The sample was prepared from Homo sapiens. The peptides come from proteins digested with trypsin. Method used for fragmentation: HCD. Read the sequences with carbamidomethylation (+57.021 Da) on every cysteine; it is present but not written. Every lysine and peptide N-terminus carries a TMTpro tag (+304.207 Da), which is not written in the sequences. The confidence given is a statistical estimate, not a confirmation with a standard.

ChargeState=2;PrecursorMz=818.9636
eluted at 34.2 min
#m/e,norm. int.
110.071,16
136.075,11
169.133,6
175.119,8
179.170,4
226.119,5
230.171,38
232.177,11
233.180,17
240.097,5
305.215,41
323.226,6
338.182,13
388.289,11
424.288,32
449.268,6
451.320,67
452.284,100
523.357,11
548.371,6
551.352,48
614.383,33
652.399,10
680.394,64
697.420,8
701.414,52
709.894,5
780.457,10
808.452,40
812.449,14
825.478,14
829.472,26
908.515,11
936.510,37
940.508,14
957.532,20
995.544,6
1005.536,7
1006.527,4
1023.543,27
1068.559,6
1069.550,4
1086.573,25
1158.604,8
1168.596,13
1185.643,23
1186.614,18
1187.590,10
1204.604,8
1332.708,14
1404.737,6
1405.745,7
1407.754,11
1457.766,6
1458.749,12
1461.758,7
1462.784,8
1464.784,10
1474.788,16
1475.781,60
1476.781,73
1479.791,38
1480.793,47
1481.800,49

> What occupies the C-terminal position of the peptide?
That is lysine (K).

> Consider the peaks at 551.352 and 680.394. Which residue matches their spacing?
That is a gap of 129.042, so it matches glutamate (E) (residue mass 129.043).

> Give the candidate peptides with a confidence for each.
FVEQQSYK (secure, 99%)

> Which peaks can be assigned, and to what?
452.28	b1
451.32	y1
680.39	b3
701.41	y3
551.35	b2
305.22	tag ion
808.45	b4
936.51	b5
614.38	y2
424.29	a1
1023.54	b6
829.47	y4
1086.57	y6
1185.64	y7
957.53	y5
1186.61	b7
940.51	y5-NH3
812.45	y4-NH3
1168.60	b7-H2O
523.36	a2
136.08	imm. Y
908.52	a5
652.40	a3
780.46	a4
1158.60	a7
1005.54	b6-H2O
1068.56	y6-H2O
995.54	a6
1069.55	y6-NH3